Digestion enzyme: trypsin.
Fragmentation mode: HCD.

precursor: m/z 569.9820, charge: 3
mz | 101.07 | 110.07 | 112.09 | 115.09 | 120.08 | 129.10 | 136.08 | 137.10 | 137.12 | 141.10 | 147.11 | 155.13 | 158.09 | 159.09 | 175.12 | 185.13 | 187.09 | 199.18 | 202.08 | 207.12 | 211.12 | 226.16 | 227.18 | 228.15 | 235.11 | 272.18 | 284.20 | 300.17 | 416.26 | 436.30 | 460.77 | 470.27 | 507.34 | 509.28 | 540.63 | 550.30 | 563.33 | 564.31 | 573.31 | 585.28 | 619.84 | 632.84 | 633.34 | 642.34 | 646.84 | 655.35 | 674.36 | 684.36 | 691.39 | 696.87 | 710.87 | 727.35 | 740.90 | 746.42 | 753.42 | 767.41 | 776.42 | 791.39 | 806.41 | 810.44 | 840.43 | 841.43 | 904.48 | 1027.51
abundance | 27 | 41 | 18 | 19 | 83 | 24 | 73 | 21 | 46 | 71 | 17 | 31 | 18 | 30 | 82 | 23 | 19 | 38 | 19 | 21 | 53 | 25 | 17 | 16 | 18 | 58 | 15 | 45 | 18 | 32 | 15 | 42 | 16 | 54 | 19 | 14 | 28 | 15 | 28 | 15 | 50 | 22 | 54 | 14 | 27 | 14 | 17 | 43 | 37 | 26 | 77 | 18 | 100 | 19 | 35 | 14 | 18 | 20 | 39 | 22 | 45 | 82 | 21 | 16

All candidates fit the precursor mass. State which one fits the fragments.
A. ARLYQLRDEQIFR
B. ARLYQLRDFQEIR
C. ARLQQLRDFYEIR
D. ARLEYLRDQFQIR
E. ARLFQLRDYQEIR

Pick D, ARLEYLRDQFQIR. How many b and y ions match? 7 for A, 6 for B, 6 for C, 17 for D and 6 for E.

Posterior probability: 99%
Peak labels:
101.07	immonium Q
112.09	immonium R-NH3
120.08	immonium F
136.08	immonium Y
158.09	y(1)-NH3
175.12	y(1)
211.12	b(2)-NH3
228.15	b(2)
416.26	y(3)
470.27	b(4)
509.28	b(8)++
563.33	y(4)
564.31	parent-NH3+++
573.31	b(9)++
619.84	y(9)++
633.34	b(5)
646.84	b(10)++
674.36	y(5)-NH3
684.36	y(10)++
691.39	y(5)
710.87	b(11)++
740.90	y(11)++
746.42	b(6)
767.41	b(12)++
806.41	y(6)
810.44	y(12)-NH3++